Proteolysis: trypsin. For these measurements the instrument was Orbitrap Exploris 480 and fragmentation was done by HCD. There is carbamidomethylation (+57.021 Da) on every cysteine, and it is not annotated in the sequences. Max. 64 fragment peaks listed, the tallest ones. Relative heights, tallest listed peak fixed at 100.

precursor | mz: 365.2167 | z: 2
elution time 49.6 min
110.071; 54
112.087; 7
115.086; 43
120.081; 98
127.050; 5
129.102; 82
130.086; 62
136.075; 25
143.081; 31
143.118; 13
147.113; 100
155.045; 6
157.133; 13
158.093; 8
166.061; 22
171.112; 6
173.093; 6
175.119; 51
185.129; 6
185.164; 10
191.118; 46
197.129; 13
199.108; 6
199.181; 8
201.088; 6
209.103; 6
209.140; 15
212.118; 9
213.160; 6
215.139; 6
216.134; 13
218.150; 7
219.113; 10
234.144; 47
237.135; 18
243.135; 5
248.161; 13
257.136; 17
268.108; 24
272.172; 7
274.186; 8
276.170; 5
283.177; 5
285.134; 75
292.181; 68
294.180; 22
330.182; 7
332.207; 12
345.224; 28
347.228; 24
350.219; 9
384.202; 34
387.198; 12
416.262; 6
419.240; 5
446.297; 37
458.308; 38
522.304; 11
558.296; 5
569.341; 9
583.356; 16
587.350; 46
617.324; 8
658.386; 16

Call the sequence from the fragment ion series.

The neutral mass calculated from the precursor m/z 365.2167 and charge 2+ is 728.419 Da.

Reading the y ions from the C-terminus, with water plus a proton (19.018) as the start:
y1 175.119: +156.101 = R
y2 274.186: +99.067 = V
y3 345.224: +71.038 = A
y4 458.308: +113.084 = L/I
y5 587.350: +129.042 = E
y6 658.386: +71.036 = A
The gap from the last y ion to the whole peptide (MH+) is 71.04, which corresponds to A

For the matched peptide, AAELAVR, the calculated mass is 728.418 Da. Caveat: nothing in these steps tells L from I.

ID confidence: 0.99
Peak identities:
112.087: immonium R-NH3
115.086: a2
143.081: b2
158.093: y1-NH3
175.119: y1
274.186: y2
294.180: y5++
345.224: y3
458.308: y4
569.341: y5-H2O
587.350: y5
658.386: y6